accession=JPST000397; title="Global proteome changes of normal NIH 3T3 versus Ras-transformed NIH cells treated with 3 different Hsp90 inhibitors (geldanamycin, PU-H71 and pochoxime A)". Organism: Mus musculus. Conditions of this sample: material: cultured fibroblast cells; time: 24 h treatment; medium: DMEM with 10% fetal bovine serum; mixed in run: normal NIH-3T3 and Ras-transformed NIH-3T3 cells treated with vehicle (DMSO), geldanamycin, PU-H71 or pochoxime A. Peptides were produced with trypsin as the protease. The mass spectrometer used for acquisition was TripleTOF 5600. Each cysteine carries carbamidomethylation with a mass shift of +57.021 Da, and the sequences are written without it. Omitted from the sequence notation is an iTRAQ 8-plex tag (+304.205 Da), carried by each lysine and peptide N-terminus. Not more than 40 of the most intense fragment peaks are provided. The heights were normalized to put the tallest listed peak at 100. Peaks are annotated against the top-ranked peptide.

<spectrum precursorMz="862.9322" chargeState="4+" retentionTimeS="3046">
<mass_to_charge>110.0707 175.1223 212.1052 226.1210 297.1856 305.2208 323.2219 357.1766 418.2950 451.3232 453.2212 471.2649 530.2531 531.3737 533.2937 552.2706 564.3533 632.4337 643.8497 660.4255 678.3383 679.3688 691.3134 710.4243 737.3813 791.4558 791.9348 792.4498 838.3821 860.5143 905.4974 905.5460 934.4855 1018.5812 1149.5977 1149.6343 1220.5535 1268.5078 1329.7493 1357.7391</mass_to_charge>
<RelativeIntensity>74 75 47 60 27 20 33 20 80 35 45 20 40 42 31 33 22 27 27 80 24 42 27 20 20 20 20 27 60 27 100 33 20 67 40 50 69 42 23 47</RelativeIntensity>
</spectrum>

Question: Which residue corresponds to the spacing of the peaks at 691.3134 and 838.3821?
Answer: The residue matching the gap of 147.0687 is phenylalanine (F), residue mass 147.0684.

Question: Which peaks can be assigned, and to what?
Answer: 905.4974: b5+; 418.2950: b1+; 660.4255: b3+; 175.1223: y1+; 110.0707: Imm-H; 1018.5812: b6+; 838.3821: y6+; 1149.6343: b7+; 1357.7391: b9+; 531.3737: b2+; 679.3688: b9++; 643.8497: b8++; 632.4337: a3+; 691.3134: y5+; 357.1766: int. VADA; 934.4855: b14++; 791.4558: b4+; 791.9348: b11++

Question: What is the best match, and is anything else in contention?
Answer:
1) LLEMNLMHAPQVADAILGNQM(ox)FTHYDR | secure, 99%

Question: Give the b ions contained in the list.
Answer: b1, b2, b3, b4, b5, b6, b7, b8, b9, b11 and b14.

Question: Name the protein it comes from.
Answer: Clathrin heavy chain 1 (Cltc, Q68FD5), residues 584 to 610; number of other genes with the same peptide: 1.

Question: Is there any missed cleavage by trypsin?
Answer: No, none.

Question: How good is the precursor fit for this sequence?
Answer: With a calculated m/z of 862.9334, the error comes to -1.4 ppm.